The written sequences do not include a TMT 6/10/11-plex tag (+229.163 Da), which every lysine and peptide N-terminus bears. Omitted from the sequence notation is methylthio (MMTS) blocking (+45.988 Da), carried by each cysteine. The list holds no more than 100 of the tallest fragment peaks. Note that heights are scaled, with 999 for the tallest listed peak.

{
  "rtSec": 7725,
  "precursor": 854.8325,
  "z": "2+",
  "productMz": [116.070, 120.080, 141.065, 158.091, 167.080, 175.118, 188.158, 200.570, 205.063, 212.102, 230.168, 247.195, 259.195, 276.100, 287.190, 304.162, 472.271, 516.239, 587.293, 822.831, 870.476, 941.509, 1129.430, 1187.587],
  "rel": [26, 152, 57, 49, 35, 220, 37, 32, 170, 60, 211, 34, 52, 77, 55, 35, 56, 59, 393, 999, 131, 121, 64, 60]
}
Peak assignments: y1 +R = 175.12, y2 +E = 304.16, b1 +G = 287.19, b3 +AN = 472.27, b4 +D = 587.29, b8 = 1129.43, y1-NH3 = 158.09, y4-CH4SO = 516.24, a1 = 259.20, precursor-CH4SO++ = 822.83, F immonium = 120.08, cleaved tag = 230.17
Match: GANDFMCDEM[Oxidation]ER, probability 85%; alternatively GANDFM[Oxidation]CDEMER, probability 10%
The fragments leave the site open.
Mods: oxidation on M10; Calculated mass: 1707.6564 Da; Precursor error: -3.5 ppm; Explained intensity: 74%; Observed mass: 1707.650 Da

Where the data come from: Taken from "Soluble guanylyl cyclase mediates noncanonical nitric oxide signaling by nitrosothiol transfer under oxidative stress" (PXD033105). Species listed for the study: Mus musculus and Rattus norvegicus. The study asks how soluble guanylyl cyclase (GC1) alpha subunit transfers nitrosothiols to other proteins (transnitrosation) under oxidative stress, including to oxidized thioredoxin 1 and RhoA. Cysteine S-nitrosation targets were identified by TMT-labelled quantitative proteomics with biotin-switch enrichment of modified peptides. The protease here was trypsin. Mass spectrometer used: Q Exactive HF.